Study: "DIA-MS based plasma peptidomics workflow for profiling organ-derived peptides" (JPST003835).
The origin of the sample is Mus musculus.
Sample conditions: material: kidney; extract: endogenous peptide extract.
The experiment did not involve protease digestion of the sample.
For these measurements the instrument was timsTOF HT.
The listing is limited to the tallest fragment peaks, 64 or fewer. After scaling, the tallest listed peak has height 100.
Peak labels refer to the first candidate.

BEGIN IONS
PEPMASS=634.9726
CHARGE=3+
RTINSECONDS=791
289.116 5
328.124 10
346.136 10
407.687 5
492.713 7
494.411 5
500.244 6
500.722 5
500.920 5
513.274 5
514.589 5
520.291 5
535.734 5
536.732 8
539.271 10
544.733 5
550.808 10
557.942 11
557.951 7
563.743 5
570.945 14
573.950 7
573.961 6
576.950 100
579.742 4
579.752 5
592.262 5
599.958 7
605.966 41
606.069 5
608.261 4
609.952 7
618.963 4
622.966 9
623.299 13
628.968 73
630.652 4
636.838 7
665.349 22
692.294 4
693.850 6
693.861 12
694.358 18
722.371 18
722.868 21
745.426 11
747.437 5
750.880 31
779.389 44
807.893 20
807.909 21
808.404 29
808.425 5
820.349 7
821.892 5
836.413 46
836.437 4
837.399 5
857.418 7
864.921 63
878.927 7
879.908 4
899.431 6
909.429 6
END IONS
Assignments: 745.426 is y7 | 550.808 is y11++ | 636.838 is y13++ +GD | 665.349 is y14++ +G | 693.861 is y15++ +G | 722.371 is y16++ +G | 750.880 is y17++ +G | 779.389 is y18++ +G | 807.893 is y19++ +G | 836.413 is y20++ +G | 557.942 is y20+++ | 864.921 is y21++ +G | 576.950 is y21+++ | 605.966 is y22+++ +S | 289.116 is b4 | 346.136 is b5 +G | 579.752 is b16++ | 608.261 is b17++ +G | 821.892 is b21++ | 899.431 is y22-H2O++ | 328.124 is b5-H2O | 628.968 is precursor-H2O+++ | 694.358 is y15++ isotope | 722.868 is y16++ isotope
Top hit: SSGGGGGGGGGDRGAAGASRLLE
Est. probability: 0.99
Molecular formula: C73H123N29O31 | Mass error: +1.0 ppm | Share of listed intensity explained: 68% | Taxon: Mus musculus